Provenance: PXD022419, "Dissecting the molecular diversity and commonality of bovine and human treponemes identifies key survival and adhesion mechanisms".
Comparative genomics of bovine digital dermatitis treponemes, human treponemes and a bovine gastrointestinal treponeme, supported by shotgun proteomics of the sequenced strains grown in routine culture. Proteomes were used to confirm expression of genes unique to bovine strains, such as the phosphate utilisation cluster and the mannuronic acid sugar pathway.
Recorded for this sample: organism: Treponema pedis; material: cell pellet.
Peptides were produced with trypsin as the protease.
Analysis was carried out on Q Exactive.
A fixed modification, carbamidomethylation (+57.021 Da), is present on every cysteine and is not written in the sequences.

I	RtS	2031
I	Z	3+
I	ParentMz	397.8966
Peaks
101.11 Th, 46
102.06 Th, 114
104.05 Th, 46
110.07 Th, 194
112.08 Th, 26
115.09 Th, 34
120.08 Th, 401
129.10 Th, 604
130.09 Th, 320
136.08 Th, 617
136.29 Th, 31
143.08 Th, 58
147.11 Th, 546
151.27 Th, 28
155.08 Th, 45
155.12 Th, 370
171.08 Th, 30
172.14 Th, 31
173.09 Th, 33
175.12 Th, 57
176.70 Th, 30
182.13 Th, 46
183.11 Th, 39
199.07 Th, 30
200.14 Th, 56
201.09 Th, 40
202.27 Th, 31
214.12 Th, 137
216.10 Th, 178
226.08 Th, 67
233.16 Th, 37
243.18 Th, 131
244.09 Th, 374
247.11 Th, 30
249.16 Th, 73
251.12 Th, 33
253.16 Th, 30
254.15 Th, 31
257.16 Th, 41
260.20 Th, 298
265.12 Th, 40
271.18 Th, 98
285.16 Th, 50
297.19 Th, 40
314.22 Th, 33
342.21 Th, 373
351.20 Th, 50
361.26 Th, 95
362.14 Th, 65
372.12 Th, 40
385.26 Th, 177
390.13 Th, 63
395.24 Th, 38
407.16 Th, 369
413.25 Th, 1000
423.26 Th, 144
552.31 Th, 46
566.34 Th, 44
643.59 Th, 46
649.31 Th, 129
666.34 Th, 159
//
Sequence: KAAAAINEYLK (99%)
Precursor mass error: +1.7 ppm
Intensity explained: 75%
Bond coverage: 9 of 10
Protein match: Oxidoreductase (gltA, S5ZM04)
Location: 493-503
Observed mass: 1190.668 Da
Interpreted peaks:
ion	m/z
b5	413.25
imm Y	136.08
y1-H2O	129.10
y1	147.11
internal NE	244.09
b4	342.21
internal NEY	407.16
y1-NH3	130.09
y2	260.20
internal NE-CO	216.10
a5	385.26
y5	666.34
y3	423.26
internal AAA	214.12
a3	243.18
y5-NH3	649.31
imm E	102.06
b3	271.18
internal NE-H2O	226.08
internal AA	143.08
b2	200.14
internal AAAA	285.16
b2-H2O	182.13
y4	552.31
a1	101.11
b2-NH3	183.11
b5-H2O	395.24
internal AA-CO	115.09
a4	314.22
b3-NH3	254.15
a2	172.14
b3-H2O	253.16